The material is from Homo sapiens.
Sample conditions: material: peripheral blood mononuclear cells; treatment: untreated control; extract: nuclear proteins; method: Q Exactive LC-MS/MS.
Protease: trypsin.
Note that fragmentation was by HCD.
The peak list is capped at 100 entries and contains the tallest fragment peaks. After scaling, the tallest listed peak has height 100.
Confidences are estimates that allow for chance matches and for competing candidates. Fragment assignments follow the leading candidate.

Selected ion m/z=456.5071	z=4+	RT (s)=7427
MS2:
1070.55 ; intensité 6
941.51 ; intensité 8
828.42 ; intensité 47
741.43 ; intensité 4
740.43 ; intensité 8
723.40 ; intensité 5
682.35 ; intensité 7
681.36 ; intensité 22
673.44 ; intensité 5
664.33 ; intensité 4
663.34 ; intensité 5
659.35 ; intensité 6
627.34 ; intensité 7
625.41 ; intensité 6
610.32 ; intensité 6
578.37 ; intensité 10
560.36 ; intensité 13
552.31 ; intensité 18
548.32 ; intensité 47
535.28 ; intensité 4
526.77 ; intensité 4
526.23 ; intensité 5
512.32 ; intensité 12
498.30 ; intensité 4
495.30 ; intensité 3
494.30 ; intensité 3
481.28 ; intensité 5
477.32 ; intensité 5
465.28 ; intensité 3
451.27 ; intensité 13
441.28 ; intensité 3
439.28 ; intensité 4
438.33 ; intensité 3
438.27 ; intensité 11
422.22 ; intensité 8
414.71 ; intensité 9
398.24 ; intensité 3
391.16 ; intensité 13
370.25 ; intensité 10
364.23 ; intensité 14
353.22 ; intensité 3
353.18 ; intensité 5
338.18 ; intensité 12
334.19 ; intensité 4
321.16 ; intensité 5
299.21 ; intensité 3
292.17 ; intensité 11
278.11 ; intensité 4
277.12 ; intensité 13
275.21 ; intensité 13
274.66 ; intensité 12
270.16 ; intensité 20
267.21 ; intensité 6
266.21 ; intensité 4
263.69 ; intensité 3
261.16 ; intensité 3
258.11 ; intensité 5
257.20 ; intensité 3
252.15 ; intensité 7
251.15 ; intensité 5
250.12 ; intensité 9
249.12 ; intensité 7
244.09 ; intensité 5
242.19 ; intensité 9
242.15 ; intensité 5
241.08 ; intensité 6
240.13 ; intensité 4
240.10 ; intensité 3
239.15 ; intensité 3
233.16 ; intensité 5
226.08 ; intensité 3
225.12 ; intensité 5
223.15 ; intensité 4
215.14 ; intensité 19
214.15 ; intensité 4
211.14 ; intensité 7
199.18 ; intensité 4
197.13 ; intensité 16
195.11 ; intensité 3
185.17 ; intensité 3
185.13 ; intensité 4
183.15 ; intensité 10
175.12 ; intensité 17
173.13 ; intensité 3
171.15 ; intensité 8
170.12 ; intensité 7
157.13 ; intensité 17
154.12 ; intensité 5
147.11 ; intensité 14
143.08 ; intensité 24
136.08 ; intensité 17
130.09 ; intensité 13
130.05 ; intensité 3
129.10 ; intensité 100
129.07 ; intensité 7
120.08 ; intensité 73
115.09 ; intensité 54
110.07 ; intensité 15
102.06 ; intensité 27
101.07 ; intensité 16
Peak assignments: 147.11 y1 +K; 275.21 y2 +K; 438.27 y3 +Y; 552.31 y4 +N; 681.36 y5 +E; 828.42 y6 +F; 414.71 y6^2+; 941.51 y7 +I; 1070.55 y8 +E; 143.08 b2 +AA; 512.32 b5 +LKQ; 625.41 b6 +L; 498.30 b9^2+ +QEI; 129.10 y1-H2O; 130.09 y1-NH3; 257.20 y2-H2O; 535.28 y4-NH3; 663.34 y5-H2O; 664.33 y5-NH3; 526.77 y8-H2O^2+; 494.30 b5-H2O; 495.30 b5-NH3; 627.34 b11-H2O^2+; 115.09 a2; 370.25 int(LKQ); 391.16 int(FEN); 441.28 int(ALKQ); 101.07 imm. Q; 102.06 imm. E; 120.08 imm. F; 136.08 imm. Y
Best candidate: AALKQLQEIFENYKK, probability 0.99
PTMs: none; Calculated mass: 1821.9989 Da; Mass error: +0.2 ppm